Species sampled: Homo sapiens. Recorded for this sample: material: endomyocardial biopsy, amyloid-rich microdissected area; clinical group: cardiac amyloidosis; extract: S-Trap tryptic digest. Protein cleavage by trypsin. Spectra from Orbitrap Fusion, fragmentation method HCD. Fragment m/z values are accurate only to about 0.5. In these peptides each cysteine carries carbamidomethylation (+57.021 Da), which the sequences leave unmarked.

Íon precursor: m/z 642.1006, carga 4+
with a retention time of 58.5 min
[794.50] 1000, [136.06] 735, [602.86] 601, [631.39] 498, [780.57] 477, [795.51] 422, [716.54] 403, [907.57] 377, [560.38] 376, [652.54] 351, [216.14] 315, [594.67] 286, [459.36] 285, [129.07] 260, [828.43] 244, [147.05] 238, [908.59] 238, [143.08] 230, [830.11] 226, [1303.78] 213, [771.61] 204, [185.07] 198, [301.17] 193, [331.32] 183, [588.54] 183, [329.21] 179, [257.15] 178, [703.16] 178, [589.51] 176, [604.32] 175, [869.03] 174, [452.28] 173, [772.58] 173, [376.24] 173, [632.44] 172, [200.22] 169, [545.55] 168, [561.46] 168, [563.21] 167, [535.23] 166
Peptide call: VGNEYVTK(me)GQNVQQVIYATGALAK [0.70] / VGNE(me)YVTKGQNVQQVIYATGALAK [0.10]
Positional isomers that this scan does not fully resolve.
Observed mass: 2564.373 Da
Peaks accounted for (top candidate):
| m/z | ion |
|---|---|
| 129.07 | a2 or y1-H2O |
| 136.06 | immonium Y |
| 147.05 | y1 |
| 200.22 | y2-H2O |
| 331.32 | y3 |
| 459.36 | y5 |
| 560.38 | y6 |
| 561.46 | y6 isotope |
| 563.21 | b5 |
| 602.86 | b11 2+ |
| 631.39 | y7 |
| 632.44 | y7 isotope |
| 652.54 | b12 2+ |
| 716.54 | b13 2+ |
| 771.61 | b14-H2O 2+ |
| 780.57 | b14 2+ |
| 794.50 | y8 |
| 795.51 | y8 isotope |
| 830.11 | b15 2+ |
| 907.57 | y9 |
| 908.59 | y9 isotope |
| 1303.78 | b12 |